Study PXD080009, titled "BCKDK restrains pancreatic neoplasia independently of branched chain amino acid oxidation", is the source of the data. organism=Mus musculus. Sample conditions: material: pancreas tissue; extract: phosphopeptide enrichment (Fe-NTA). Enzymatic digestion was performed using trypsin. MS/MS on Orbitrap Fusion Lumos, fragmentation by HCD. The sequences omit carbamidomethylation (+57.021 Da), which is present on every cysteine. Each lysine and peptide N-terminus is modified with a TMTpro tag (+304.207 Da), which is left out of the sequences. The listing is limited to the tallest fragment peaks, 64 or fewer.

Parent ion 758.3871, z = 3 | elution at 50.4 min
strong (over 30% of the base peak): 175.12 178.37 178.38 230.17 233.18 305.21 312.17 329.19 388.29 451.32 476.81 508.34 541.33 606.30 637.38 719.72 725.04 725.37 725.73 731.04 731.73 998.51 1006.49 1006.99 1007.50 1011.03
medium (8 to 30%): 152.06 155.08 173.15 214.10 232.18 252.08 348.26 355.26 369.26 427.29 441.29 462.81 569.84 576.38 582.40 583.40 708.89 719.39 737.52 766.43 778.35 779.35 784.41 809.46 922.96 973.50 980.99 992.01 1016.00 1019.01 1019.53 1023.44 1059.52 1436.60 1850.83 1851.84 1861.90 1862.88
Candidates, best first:
  KGSAEGSS[+79.9663]DEEGK	possible, 60%
  KGSAEGS[+79.9663]SDEEGK	possible, 40%
Source protein: Hepatoma-derived growth factor (Hdgf, P51859)
Matched peaks, assuming the first:
305.21	tag ion
369.26	b1^2+
441.29	b3^2+
451.32	y1
476.81	b4^2+
508.34	y2
541.33	b5^2+
569.84	b6^2+
637.38	y3
725.73	parent-98^3+
737.52	b1
766.43	y4